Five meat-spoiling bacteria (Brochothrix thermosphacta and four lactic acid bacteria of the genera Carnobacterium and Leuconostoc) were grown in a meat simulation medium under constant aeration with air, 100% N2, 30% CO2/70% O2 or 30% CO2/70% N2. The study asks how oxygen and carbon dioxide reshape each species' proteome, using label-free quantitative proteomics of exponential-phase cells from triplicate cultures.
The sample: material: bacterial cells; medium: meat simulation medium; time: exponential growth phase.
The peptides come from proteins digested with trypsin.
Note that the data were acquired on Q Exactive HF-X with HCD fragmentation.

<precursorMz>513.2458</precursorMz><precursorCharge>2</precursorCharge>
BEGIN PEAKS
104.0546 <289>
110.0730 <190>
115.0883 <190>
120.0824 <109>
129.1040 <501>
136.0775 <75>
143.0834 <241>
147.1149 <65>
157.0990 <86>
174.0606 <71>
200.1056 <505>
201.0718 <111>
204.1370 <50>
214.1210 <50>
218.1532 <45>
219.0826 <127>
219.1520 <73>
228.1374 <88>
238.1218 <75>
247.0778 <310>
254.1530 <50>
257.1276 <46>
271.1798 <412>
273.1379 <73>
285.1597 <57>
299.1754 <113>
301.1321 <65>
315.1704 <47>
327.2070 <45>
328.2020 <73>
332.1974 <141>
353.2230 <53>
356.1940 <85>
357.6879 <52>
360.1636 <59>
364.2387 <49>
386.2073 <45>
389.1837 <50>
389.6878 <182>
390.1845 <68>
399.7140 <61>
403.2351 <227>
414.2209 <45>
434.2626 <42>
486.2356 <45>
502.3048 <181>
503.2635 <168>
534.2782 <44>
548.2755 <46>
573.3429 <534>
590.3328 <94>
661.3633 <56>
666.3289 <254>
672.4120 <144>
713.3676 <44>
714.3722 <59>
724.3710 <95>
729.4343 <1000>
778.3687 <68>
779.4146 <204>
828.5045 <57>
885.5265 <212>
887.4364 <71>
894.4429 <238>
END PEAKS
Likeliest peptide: MDLYNNQK (99%)
Modified residues: none | Formula: C43H68N12O15S | Precursor mass error: +11.9 ppm | Intensity explained: 26% | Backbone bonds with an ion: 5 of 7
Peak labels: 104.0546 imm. M, 129.1040 y1-18, 136.0775 imm. Y, 147.1149 y1, 219.0826 a2, 247.0778 b2, 360.1636 b3, 486.2356 y4-17, 503.2635 y4, 666.3289 y5, 779.4146 y6, 894.4429 y7